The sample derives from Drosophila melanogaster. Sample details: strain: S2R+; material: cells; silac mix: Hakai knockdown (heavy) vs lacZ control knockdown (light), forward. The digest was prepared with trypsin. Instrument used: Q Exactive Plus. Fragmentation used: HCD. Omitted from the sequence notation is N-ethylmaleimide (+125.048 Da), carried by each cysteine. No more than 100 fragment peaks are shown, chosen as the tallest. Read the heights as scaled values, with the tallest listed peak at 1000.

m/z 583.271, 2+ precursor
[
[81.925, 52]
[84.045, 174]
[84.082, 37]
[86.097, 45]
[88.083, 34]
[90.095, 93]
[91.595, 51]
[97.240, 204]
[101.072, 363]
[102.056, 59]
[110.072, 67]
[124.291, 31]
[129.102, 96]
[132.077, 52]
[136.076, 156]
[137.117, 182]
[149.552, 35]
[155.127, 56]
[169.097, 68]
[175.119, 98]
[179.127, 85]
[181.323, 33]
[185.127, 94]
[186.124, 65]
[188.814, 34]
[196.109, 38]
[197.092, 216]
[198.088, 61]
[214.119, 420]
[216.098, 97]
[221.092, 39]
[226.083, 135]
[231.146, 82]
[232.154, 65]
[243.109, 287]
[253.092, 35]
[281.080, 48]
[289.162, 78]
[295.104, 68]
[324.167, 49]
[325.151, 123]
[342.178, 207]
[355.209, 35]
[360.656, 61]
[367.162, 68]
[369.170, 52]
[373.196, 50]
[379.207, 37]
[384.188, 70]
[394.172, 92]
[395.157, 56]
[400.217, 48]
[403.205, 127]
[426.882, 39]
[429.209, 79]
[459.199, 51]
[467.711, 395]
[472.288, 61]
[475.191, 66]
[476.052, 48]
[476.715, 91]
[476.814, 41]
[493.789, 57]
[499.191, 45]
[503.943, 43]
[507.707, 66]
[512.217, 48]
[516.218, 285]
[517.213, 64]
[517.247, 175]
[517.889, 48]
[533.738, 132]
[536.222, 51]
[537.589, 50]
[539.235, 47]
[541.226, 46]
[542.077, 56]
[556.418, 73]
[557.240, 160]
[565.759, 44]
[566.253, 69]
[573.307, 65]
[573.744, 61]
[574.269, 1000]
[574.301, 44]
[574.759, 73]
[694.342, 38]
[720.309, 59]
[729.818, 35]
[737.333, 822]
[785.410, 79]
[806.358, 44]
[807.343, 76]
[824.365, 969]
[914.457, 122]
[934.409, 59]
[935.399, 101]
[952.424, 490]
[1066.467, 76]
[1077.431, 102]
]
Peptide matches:
- VNQSYGNNNR (confident)
Calculated monoisotopic mass: 1164.5272 Da | Explained intensity: 64% | Protein: Apoptosis inhibitor 5 homolog (cass, Q9V431) | Location: 503-512 | Order not fixed by the main ion series: none
Annotation: y5 = 574.269; y7 = 824.365; y6 = 737.333; y8 = 952.424; b2 = 214.119; y8-H2O++ = 467.711; imm(Q) = 101.072; internal NQ = 243.109; b2-NH3 = 197.092; b3 = 342.178; y4 = 517.247; imm(Q-NH3) = 84.045; y5-NH3 = 557.240; imm(Y) = 136.076; y9++ = 533.738; y3 = 403.205; b3-NH3 = 325.151; y8-NH3 = 935.399; y1 = 175.119; internal QS = 216.098; y8++ = 476.715; b4 = 429.209; y2 = 289.162; y9 = 1066.467; y7-NH3 = 807.343; prec-NH3++ = 574.759; a2 = 186.124; internal QS-H2O = 198.088; y6-NH3++ = 360.656; y6-NH3 = 720.309; y8-H2O = 934.409; y6++ = 369.170; b3-H2O = 324.167; y7-H2O = 806.358; internal YG = 221.092; b2-H2O = 196.109